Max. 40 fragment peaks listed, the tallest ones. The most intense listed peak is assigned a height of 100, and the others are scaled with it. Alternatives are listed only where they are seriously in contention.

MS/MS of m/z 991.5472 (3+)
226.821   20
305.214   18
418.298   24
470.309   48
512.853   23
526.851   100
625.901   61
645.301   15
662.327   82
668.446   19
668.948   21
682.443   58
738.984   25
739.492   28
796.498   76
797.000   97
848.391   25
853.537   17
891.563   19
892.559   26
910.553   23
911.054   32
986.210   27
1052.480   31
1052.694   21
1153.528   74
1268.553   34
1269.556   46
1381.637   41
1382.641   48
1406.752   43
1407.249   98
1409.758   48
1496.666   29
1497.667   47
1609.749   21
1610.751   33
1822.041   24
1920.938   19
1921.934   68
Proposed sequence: (tmtpro)-TTK(tmtpro)LPTIIDIDTGFGEPMSATR
Posterior probability: 0.99
Modifications: a TMTpro tag on the N-terminus and a TMTpro tag on K3
Elemental formula: C119[13C]14H220N28[15N]4O41S
Theoretical neutral mass: 2971.6186 Da
Precursor neutral mass: 2971.620 Da
Stretches of unproven order: T1-K3, P5-T6, G13-F14, G15-E16, P17-R22
Peak identities: 526.851 (b4 2+); 797.000 (b9 2+ isotope); 662.327 (y6); 796.498 (b9 2+); 1153.528 (y11); 625.901 (b6 2+); 682.443 (b7 2+); 1382.641 (y13 isotope); 470.309 (b3 2+); 1497.667 (y14 isotope); 1269.556 (y12 isotope); 1381.637 (y13); 1268.553 (y12); 1610.751 (y15 isotope); 911.054 (b11 2+ isotope); 1052.480 (y10); 1496.666 (y14); 739.492 (b8 2+ isotope); 738.984 (b8 2+); 848.391 (y8); 910.553 (b11 2+); 1609.749 (y15); 1052.694 (b4); 1920.938 (y18); 305.214 (tag ion); 645.301 (y6-NH3)

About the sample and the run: Species of origin: Bdellovibrio bacteriovorus HD100. Cleaved with trypsin. Data were collected on Orbitrap Fusion Lumos.